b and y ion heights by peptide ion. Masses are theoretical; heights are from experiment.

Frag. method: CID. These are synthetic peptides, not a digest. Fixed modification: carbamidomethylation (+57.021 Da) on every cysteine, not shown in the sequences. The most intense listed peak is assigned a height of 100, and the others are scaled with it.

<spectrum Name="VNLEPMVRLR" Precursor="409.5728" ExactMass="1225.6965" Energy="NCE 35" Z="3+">
<mz>175.12 214.12 222.66 272.19 288.20 327.20 337.71 386.24 450.76 456.25 470.26 507.30 526.80 543.37 553.30 564.32 684.34</mz>
<intensity>0.8 22.9 0.1 0.5 0.8 4.3 1.0 75.5 23.5 2.9 1.0 100.0 0.5 0.3 0.1 51.5 0.1</intensity>
<ann>"y1" "b2" "y3++" "y4++" "y2" "b3" "y5++" "y6++" "y7++" "b4" "b8++" "y8++" "b9++" "y4" "b5" "y9++" "b6"</ann>
</spectrum>

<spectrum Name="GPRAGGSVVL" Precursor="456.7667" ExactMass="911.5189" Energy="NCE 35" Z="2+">
<mz>132.10 155.08 220.12 231.17 292.15 311.18 330.24 341.69 382.22 391.22 417.27 428.26 439.24 474.29 496.26 531.31 583.29 602.35 682.36 758.45 781.43</mz>
<intensity>0.7 0.1 0.1 8.4 0.1 0.8 0.3 9.5 21.1 100.0 0.3 0.5 4.2 0.1 0.4 0.1 0.9 0.3 28.2 0.1 10.0</intensity>
<ann>"y1" "b2" "b5++" "y2" "b7++" "b3" "y3" "b8++" "b4" "b9++" "y4" "y9++" "b5" "y5" "b6" "y6" "b7" "y7" "b8" "y8" "b9"</ann>
</spectrum>

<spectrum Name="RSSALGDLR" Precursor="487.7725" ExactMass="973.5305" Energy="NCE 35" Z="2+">
<mz>175.12 244.14 258.15 288.20 331.17 366.21 402.21 403.23 460.25 515.29 572.32 573.34 644.37 687.34 731.40 800.43 818.44</mz>
<intensity>3.5 0.2 0.1 91.2 0.1 0.1 0.3 0.1 0.3 0.6 0.3 0.3 0.2 100.0 0.3 1.8 1.4</intensity>
<ann>"y1" "b2" "b5++" "y2" "b3" "y7++" "b4" "y3" "y4" "b5" "b6" "y5" "y6" "b7" "y7" "b8" "y8"</ann>
</spectrum>

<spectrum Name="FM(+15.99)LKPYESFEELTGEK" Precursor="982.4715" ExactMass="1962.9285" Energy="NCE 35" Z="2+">
<mz>295.11 333.18 408.20 434.22 520.25 536.29 547.31 633.34 644.80 666.30 676.35 709.32 714.83 778.88 796.41 805.39 816.39 835.42 844.90 908.94 909.42 925.45 952.46 1012.48 1039.49 1159.55 1168.54 1288.59 1331.60 1417.63 1428.65 1530.72 1556.75 1631.77 1669.83 1688.79 1816.87 1817.83</mz>
<intensity>4.1 1.0 7.4 2.6 0.1 2.4 2.4 0.5 0.2 0.1 3.6 0.7 2.3 8.0 1.3 1.9 0.2 6.2 0.3 2.4 2.4 3.3 5.3 0.7 7.7 0.7 3.9 2.2 2.7 2.4 100.0 2.5 4.7 1.7 2.8 0.7 0.1 1.1</intensity>
<ann>"b2" "y3" "b3" "y4" "y9++" "b4" "y5" "b5" "b10++" "y11++" "y6" "b11++" "y12++" "y13++" "b6" "y7" "b13++" "y14++" "b14++" "y15++" "b15++" "b7" "y8" "b8" "y9" "b9" "y10" "b10" "y11" "b11" "y12" "b12" "y13" "b13" "y14" "b14" "y15" "b15"</ann>
</spectrum>

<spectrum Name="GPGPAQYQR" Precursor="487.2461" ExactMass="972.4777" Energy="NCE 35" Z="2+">
<mz>155.08 175.12 212.10 297.65 303.18 309.16 333.17 380.19 381.70 410.21 458.74 466.24 508.25 594.30 665.34 671.31 762.39 799.37 819.41</mz>
<intensity>8.6 9.6 10.4 0.4 14.3 2.8 2.0 9.7 69.4 100.0 41.9 41.8 4.9 26.0 17.1 4.6 34.1 9.1 57.1</intensity>
<ann>"b2" "y1" "b3" "y4++" "y2" "b4" "y5++" "b5" "y6++" "y7++" "y8++" "y3" "b6" "y4" "y5" "b7" "y6" "b8" "y7"</ann>
</spectrum>

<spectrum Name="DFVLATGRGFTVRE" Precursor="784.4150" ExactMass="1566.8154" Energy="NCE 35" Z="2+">
<mz>263.10 304.16 362.17 403.23 432.74 459.25 461.25 475.26 504.28 511.77 546.29 547.29 583.30 603.83 647.34 651.35 653.37 708.37 710.89 726.90 860.46 864.47 917.48 921.49 1022.54 1064.55 1093.57 1165.60 1206.66 1264.67 1305.73</mz>
<intensity>5.4 1.0 5.8 1.1 0.8 0.2 0.8 1.7 1.6 0.9 1.1 1.2 0.2 1.6 0.6 1.1 6.6 9.1 18.5 100.0 4.6 0.2 0.9 0.6 0.7 2.4 0.7 2.4 0.5 3.3 0.1</intensity>
<ann>"b2" "y2" "b3" "y3" "y7++" "b9++" "y8++" "b4" "y4" "y9++" "b5" "y10++" "b11++" "y11++" "b6" "y5" "y12++" "y6" "b13++" "y13++" "b8" "y7" "b9" "y8" "y9" "b10" "y10" "b11" "y11" "b12" "y12"</ann>
</spectrum>

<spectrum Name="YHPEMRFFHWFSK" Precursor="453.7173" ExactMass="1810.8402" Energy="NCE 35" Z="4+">
<mz>147.11 151.07 191.11 234.14 235.46 264.12 272.13 284.15 284.48 301.13 321.15 333.50 352.68 370.17 381.21 385.53 398.18 407.69 415.86 426.21 429.21 472.23 477.89 481.22 504.58 526.91 527.22 550.27 554.76 555.92 567.29 577.80 623.28 643.32 658.27 704.35 707.84 716.32 756.37 789.86 814.37 824.90 833.37 851.42 961.43 998.49 1108.50</mz>
<intensity>0.5 0.1 0.2 0.6 0.7 0.1 0.2 6.3 6.3 18.7 0.1 0.2 1.0 0.3 2.1 0.5 0.4 0.4 3.9 1.6 18.9 0.3 1.1 0.3 100.0 0.3 3.6 2.2 1.6 0.9 7.7 0.2 6.1 2.7 0.2 0.3 2.0 0.3 0.8 0.1 0.1 0.1 0.1 0.1 0.1 0.1 0.1</intensity>
<ann>"y1" "b2++" "y3++" "y2" "y5+++" "b4++" "b6+++" "y4++" "y6+++" "b2" "b7+++" "y7+++" "y5++" "b8+++" "y3" "y8+++" "b3" "b6++" "b9+++" "y6++" "y9+++" "y10+++" "b10+++" "b7++" "y11+++" "b11+++" "b4" "y12+++" "b8++" "b12+++" "y4" "y8++" "b9++" "y9++" "b5" "y5" "y10++" "b10++" "y11++" "b11++" "b6" "y12++" "b12++" "y6" "b7" "y7" "b8"</ann>
</spectrum>

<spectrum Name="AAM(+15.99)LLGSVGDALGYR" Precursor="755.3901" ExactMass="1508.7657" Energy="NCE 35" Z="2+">
<mz>290.12 338.18 376.19 395.20 403.20 469.24 508.29 516.29 554.29 573.31 579.32 660.34 684.35 694.35 751.37 759.41 816.43 850.44 931.46 937.47 994.50 1002.49 1107.58 1115.58 1172.60 1220.66 1335.66</mz>
<intensity>5.3 8.1 0.4 40.7 12.2 0.8 17.2 43.9 1.3 14.8 80.9 14.9 15.1 29.3 3.0 1.4 11.0 20.5 8.7 25.2 100.0 10.2 14.0 25.2 6.7 6.3 9.0</intensity>
<ann>"b3" "y2" "y7++" "y3" "b4" "y9++" "y4" "b5" "y11++" "b6" "y5" "b7" "y13++" "y6" "y7" "b8" "b9" "y8" "b10" "y9" "y10" "b11" "y11" "b12" "b13" "y12" "b14"</ann>
</spectrum>

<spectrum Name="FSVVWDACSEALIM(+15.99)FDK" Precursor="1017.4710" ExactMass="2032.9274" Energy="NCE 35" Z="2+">
<mz>334.18 409.21 433.24 491.75 535.27 556.24 615.28 619.32 669.33 708.31 734.35 782.41 801.35 805.39 850.89 853.45 900.42 943.94 965.42 982.49 1052.45 1069.52 1181.49 1229.55 1252.53 1300.59 1365.61 1415.62 1478.70 1601.70 1625.73 1700.77 1772.80 1799.83 1887.83</mz>
<intensity>5.5 19.6 13.5 2.7 3.7 94.9 9.7 16.9 58.7 7.4 15.1 48.7 25.1 16.4 38.7 50.6 17.5 13.5 24.0 38.3 8.7 50.2 16.2 59.7 21.4 52.6 22.3 100.0 32.6 85.4 14.9 10.4 7.6 0.4 9.2</intensity>
<ann>"b3" "y3" "b4" "y8++" "y9++" "y4" "y10++" "b5" "y5" "y12++" "b6" "y6" "y13++" "b7" "y14++" "y7" "y15++" "y16++" "b8" "y8" "b9" "y9" "b10" "y10" "b11" "y11" "b12" "y12" "b13" "y13" "b14" "y14" "b15" "y15" "b16"</ann>
</spectrum>

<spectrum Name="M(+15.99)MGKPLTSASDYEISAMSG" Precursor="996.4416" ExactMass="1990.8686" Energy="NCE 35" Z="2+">
<mz>294.11 365.15 452.18 464.20 467.23 561.25 565.27 568.26 649.79 674.34 694.31 714.31 770.85 775.38 814.37 849.89 857.37 857.40 862.42 915.41 933.45 958.93 972.40 1020.49 1059.43 1130.47 1135.51 1217.50 1298.58 1318.55 1427.62 1528.68 1540.70 1627.73 1656.78 1698.77 1713.80 1829.81</mz>
<intensity>4.4 4.6 13.1 8.8 0.4 1.8 10.4 2.7 3.7 12.5 7.8 11.8 10.0 27.0 19.2 72.2 19.2 19.2 15.2 70.0 21.6 70.5 8.6 11.2 11.7 5.6 26.7 11.6 29.5 7.5 46.0 23.0 100.0 20.8 0.9 18.1 13.5 0.7</intensity>
<ann>"y3" "y4" "y5" "b4" "b9++" "b5" "y6" "b11++" "b12++" "b6" "y7" "b13++" "b14++" "b7" "b15++" "b16++" "y8" "y17++" "b8" "b17++" "b9" "b18++" "y9" "b10" "y10" "y11" "b11" "y12" "b12" "y13" "b13" "y15" "b14" "b15" "y16" "b16" "y17" "b17"</ann>
</spectrum>

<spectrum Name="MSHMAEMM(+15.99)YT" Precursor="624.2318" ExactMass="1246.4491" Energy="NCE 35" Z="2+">
<mz>219.08 283.13 344.13 356.14 409.65 430.16 483.17 487.18 558.22 561.20 564.70 687.26 690.25 761.28 818.30 892.32 965.33 1029.38 1116.42 1128.40</mz>
<intensity>0.4 17.2 1.0 2.0 0.4 6.2 9.9 3.6 11.1 14.1 100.0 17.4 3.9 2.7 11.6 3.0 54.5 0.6 0.7 7.6</intensity>
<ann>"b2" "y2" "b6++" "b3" "b7++" "y3" "b8++" "b4" "b5" "y4" "b9++" "b6" "y5" "y6" "b7" "y7" "b8" "y8" "y9" "b9"</ann>
</spectrum>

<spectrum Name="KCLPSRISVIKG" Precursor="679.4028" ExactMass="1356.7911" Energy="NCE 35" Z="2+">
<mz>204.13 289.13 317.22 402.22 416.29 428.25 430.27 471.76 478.80 499.27 503.32 521.30 535.34 577.84 586.30 615.36 616.40 641.89 742.40 772.50 855.49 859.54 942.52 956.59 1041.59 1069.67 1154.67 1229.70</mz>
<intensity>7.0 3.7 6.2 5.5 2.3 2.0 0.6 1.8 2.8 2.1 3.2 16.2 2.0 62.2 4.2 52.1 2.5 100.0 3.4 1.8 4.3 3.0 3.6 38.4 28.8 14.8 58.5 10.8</intensity>
<ann>"y2" "b2" "y3" "b3" "y4" "b7++" "y8++" "b8++" "y9++" "b4" "y5" "b9++" "y10++" "b10++" "b5" "y11++" "y6" "b11++" "b6" "y7" "b7" "y8" "b8" "y9" "b9" "y10" "b10" "y11"</ann>
</spectrum>

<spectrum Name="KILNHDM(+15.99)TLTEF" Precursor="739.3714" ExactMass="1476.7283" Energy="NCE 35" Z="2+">
<mz>242.19 295.13 355.27 361.20 396.18 434.72 469.31 485.24 505.22 509.26 541.79 592.31 606.37 610.31 618.78 656.83 675.32 721.40 757.34 868.43 872.37 969.48 1009.43 1082.57 1123.47 1183.61 1236.56 1312.66 1349.64</mz>
<intensity>0.7 2.0 4.6 0.1 7.5 0.1 1.5 2.7 0.4 5.6 21.7 33.3 10.4 3.9 0.6 100.0 1.8 33.3 6.1 6.4 1.9 5.8 6.5 40.3 11.4 16.9 4.6 0.9 3.0</intensity>
<ann>"b2" "y2" "b3" "b6++" "y3" "b7++" "b4" "b8++" "y8++" "y4" "b9++" "b10++" "b5" "y5" "y10++" "b11++" "y11++" "b6" "y6" "b7" "y7" "b8" "y8" "b9" "y9" "b10" "y10" "b11" "y11"</ann>
</spectrum>

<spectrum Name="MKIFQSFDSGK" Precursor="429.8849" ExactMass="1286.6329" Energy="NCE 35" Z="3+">
<mz>146.09 147.11 187.12 204.13 260.14 277.13 291.17 320.65 324.68 368.20 373.23 384.68 406.19 441.73 458.21 499.24 514.76 520.30 553.26 571.27 578.80 640.29 648.35 735.39 768.35 882.45 915.42 997.48 1028.50</mz>
<intensity>0.1 2.6 0.8 2.9 16.3 13.1 36.1 15.5 34.8 17.8 7.6 10.6 64.4 3.7 10.8 19.1 27.0 11.5 45.5 4.2 100.0 96.0 8.4 7.7 5.0 0.6 0.3 0.1 0.7</intensity>
<ann>"y3++" "y1" "b3++" "y2" "b2" "y5++" "y3" "y6++" "b5++" "b6++" "b3" "y7++" "y4" "b7++" "y8++" "b8++" "y9++" "b4" "y5" "b10++" "y10++" "y6" "b5" "b6" "y7" "b7" "y8" "b8" "y9"</ann>
</spectrum>